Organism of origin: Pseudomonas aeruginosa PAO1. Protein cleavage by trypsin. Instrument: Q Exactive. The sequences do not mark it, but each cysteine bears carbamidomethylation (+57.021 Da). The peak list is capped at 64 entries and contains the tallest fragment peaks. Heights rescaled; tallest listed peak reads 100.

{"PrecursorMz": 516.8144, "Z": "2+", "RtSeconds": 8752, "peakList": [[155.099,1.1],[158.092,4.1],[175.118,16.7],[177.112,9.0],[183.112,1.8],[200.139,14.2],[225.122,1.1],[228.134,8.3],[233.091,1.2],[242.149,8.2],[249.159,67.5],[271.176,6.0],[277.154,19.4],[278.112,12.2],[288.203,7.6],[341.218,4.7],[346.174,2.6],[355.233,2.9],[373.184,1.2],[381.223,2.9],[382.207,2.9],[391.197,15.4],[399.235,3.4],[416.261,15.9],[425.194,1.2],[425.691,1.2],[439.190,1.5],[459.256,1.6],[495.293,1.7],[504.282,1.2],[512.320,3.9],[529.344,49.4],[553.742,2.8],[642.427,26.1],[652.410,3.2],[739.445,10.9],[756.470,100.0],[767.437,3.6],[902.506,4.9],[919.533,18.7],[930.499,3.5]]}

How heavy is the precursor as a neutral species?
1031.614 Da. Working: subtract the proton mass 1.00728 from the m/z, then multiply by 2.

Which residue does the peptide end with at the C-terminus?
R, that is, arginine.

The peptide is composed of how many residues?
Residue count: 8.

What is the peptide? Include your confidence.
* LYNILQLR 99%

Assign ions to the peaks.
158.092 is y1-17, 175.118 is y1, 200.139 is internal NI-28, 228.134 is internal NI, 242.149 is internal LQ, 249.159 is a2, 271.176 is y2-17, 277.154 is b2, 278.112 is internal YN, 288.203 is y2, 341.218 is internal NIL, 355.233 is internal ILQ, 373.184 is b3-18, 391.197 is b3, 399.235 is y3-17, 416.261 is y3, 504.282 is b4, 512.320 is y4-17, 529.344 is y4, 642.427 is y5, 739.445 is y6-17, 756.470 is y6, 902.506 is y7-17, 919.533 is y7

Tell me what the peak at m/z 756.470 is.
Ion: y6. m/z: 756.470. Corresponds to the last 6 residues (NILQLR), charge 1+.